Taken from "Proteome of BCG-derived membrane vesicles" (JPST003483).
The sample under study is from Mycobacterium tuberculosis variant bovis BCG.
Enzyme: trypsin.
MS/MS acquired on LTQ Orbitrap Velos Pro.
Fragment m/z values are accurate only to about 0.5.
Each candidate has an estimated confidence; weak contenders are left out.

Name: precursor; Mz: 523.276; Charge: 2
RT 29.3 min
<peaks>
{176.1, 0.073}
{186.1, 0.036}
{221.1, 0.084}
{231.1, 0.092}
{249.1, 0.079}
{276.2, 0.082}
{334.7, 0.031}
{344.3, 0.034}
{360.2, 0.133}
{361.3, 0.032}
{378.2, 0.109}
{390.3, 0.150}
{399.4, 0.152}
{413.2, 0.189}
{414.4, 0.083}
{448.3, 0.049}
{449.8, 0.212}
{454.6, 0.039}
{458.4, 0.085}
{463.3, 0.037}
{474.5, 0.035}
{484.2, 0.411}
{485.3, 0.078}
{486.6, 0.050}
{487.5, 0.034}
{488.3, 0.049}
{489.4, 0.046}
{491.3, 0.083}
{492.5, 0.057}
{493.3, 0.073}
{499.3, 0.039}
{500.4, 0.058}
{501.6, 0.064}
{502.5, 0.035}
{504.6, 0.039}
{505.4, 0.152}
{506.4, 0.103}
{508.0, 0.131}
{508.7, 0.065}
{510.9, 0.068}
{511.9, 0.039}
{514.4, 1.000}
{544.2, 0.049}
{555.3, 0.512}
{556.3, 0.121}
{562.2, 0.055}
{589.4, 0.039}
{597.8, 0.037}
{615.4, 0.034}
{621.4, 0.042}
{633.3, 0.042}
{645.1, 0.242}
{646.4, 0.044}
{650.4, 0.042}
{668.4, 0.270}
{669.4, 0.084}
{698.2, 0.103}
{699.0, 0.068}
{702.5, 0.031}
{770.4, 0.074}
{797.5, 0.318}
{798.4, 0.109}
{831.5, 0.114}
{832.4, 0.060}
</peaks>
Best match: FTELAAHTR, 99%
Mods: none
Elemental formula: C46H72N14O14
Calculated mass: 1044.5352 Da
Matched intensity: 67%
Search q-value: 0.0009
Protein's organism: Mycobacterium tuberculosis
Measured neutral mass: 1044.537 Da
Interpreted peaks:
276.2	y2
413.2	y3
484.2	y4
555.3	y5
668.4	y6
334.7	y6(2+)
797.5	y7
399.4	y7(2+)
449.8	y8(2+)
249.1	b2
378.2	b3
491.3	b4
562.2	b5
633.3	b6
770.4	b7
650.4	y6-18
390.3	y7-18(2+)
231.1	b2-18
360.2	b3-18
544.2	b5-18
615.4	b6-18
221.1	a2
463.3	a4
514.4	parent-18(2+)
361.3	b3-18 iso1
485.3	y4 iso1
556.3	y5 iso1
669.4	y6 iso1
798.4	y7 iso1